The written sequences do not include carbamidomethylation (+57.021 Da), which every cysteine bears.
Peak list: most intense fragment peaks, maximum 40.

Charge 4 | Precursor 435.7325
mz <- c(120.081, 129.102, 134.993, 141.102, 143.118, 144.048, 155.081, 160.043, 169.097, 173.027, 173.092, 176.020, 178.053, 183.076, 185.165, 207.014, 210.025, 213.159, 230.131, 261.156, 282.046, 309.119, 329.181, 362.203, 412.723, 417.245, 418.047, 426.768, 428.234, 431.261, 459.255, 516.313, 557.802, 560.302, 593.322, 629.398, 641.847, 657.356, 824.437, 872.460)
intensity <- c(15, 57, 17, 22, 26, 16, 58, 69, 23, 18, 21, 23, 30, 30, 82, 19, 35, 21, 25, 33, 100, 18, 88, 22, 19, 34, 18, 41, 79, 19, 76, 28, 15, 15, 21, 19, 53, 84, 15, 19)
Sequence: EASGLPANKYLHPTGGK
Conf.: 90%
Modified residues: none
Formula: C77H122N22O24
Precursor error: +0.4 ppm
Source protein: RIKEN cDNA 4930407I10 gene (4930407I10Rik, D3Z5T8)
Position in protein: 1357-1373
Taxon: Mus musculus
Neutral mass: 1738.901 Da
Residues the ladder does not order: E1-L5, N8-K9, Y10-H12, G15-K17
Assigned peaks: {"y1-H2O": 129.102, "a2": 173.092, "b2-H2O": 183.076, "y5++": 230.131, "y3": 261.156, "int ASGL": 329.181, "y4": 362.203, "y12+++": 428.234, "y5": 459.255, "y10++": 557.802, "y11++": 593.322, "y12++": 641.847, "y8": 872.460}

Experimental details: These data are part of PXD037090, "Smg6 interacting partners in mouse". organism=Mus musculus. Adult mouse testis lysate in nondenaturing buffer; IP with anti-SMG6, anti-SMG7 or rabbit IgG on Dynabeads Protein G; washed; nanoLC (C18, 30 min gradient) Orbitrap MS with HCD data-dependent acquisition. Sample details: material: testis lysate; treatment: immunoprecipitation with anti-SMG7. The proteins had been digested by trypsin. The fragmentation method was HCD, and the measurements were made on LTQ Orbitrap Elite.